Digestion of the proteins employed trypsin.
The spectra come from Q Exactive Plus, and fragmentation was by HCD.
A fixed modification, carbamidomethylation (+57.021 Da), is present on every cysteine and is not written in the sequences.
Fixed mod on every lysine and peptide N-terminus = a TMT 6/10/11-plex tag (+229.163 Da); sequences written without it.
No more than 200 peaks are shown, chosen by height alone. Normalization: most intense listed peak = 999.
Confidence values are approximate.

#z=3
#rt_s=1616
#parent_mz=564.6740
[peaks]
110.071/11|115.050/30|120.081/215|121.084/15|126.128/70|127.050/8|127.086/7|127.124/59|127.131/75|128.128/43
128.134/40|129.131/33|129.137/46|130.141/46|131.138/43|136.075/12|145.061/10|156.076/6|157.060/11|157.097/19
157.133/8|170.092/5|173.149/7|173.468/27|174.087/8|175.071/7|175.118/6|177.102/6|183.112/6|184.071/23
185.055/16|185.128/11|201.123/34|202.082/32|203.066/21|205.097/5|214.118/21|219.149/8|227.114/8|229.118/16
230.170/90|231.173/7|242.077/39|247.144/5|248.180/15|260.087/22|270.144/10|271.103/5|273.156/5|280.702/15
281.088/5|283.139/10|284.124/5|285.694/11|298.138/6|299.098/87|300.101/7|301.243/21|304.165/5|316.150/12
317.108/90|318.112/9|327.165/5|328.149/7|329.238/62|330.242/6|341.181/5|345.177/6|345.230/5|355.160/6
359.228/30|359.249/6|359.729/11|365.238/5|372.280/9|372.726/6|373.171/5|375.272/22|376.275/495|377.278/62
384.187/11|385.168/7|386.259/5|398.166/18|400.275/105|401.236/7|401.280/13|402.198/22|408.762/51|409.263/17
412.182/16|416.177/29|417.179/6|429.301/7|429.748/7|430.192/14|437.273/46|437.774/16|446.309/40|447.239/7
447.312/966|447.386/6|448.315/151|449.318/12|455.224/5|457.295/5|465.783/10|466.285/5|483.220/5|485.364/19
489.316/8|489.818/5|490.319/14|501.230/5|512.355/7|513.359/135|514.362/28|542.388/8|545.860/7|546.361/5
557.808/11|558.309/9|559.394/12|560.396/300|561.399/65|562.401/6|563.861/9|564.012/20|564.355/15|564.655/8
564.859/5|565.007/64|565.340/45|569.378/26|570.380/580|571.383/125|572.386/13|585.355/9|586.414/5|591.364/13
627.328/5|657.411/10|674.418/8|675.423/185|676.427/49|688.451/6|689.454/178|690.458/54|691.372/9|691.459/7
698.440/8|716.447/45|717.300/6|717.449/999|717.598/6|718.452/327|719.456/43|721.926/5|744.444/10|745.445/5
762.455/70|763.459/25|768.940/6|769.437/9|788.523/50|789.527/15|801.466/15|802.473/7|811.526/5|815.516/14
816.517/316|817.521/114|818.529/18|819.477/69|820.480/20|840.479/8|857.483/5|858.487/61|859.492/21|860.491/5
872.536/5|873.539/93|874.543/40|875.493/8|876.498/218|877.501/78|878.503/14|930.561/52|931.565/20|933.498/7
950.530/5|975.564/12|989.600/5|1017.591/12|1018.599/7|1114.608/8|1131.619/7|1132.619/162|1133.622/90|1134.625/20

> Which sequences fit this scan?
- VAIGFVGGSDLAK	99%

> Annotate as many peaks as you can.
internal GG at 115.050; Imm-F at 120.081; Imm-F iso1 at 121.084; reporter ion at 126.128; internal GS-H2O at 127.050; reporter ion at 127.124; reporter ion at 127.131; reporter ion at 128.128; reporter ion at 128.134; reporter ion at 129.131; reporter ion at 129.137; reporter ion at 130.141; reporter ion at 131.138; internal GS at 145.061; internal VG at 157.097; internal AI-CO at 157.133; internal SD-CO at 175.071; internal GF-CO at 177.102; internal GGS-H2O at 184.071; internal SD-H2O at 185.055; internal AI at 185.128; internal DL-CO at 201.123; internal GGS at 202.082; internal SD at 203.066; internal GF at 205.097; internal VGG at 214.118; internal FV-CO at 219.149; internal DL at 229.118; whole tag at 230.170; whole tag iso1 at 231.173; internal GSD-H2O at 242.077; internal FV at 247.144; internal GSD at 260.087; y(3)++ at 280.702; internal SDL-H2O at 298.138; a(1) at 301.243; internal GFV at 304.165; internal SDL at 316.150; internal GGSD at 317.108; internal GGSD iso1 at 318.112; b(1) at 329.238; b(1) iso1 at 330.242; y(1)-NH3 at 359.249; a(2) at 372.280; y(5)-H2O++ at 372.726; internal GSDL at 373.171; y(1) at 376.275; y(1) iso1 at 377.278; b(2) at 400.275; y(6)-H2O++ at 401.236; b(2) iso1 at 401.280; y(2)-H2O at 429.301; y(7)-H2O++ at 429.748; y(2) at 447.312; y(2) iso1 at 448.315; y(2) iso2 at 449.318; a(3) at 485.364; b(3) at 513.359; b(3) iso1 at 514.362; y(3)-H2O at 542.388; y(3) at 560.396; y(3) iso1 at 561.399; y(3) iso2 at 562.401; b(4) at 570.380; b(4) iso1 at 571.383; b(4) iso2 at 572.386; y(4)-H2O at 657.411; y(4) at 675.423; y(4) iso1 at 676.427; a(5) at 689.454; a(5) iso1 at 690.458; a(5) iso2 at 691.459; b(5) at 717.449; b(5) iso1 at 718.452; b(5) iso2 at 719.456; y(5)-H2O at 744.444; y(5)-H2O iso1 at 745.445; y(5) at 762.455; y(5) iso1 at 763.459; a(6) at 788.523; a(6) iso1 at 789.527; y(6)-H2O at 801.466; y(6)-H2O iso1 at 802.473; b(6) at 816.517; b(6) iso1 at 817.521; b(6) iso2 at 818.529; y(6) at 819.477; y(6) iso1 at 820.480; y(7)-H2O at 858.487; y(7)-H2O iso1 at 859.492; y(7)-H2O iso2 at 860.491; b(7) at 873.539; b(7) iso1 at 874.543; y(7) at 876.498; y(7) iso1 at 877.501; y(7) iso2 at 878.503; b(8) at 930.561; b(8) iso1 at 931.565; y(8) at 975.564; a(9) at 989.600; b(9) at 1017.591; b(9) iso1 at 1018.599; b(10)-H2O at 1114.608; b(10) at 1132.619; b(10) iso1 at 1133.622; b(10) iso2 at 1134.625

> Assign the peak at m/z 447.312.
m/z 447.312: y(2), the last 2 residues (AK), charge 1+.

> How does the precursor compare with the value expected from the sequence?
Theoretical m/z = 564.6747, thus error = -1.3 ppm.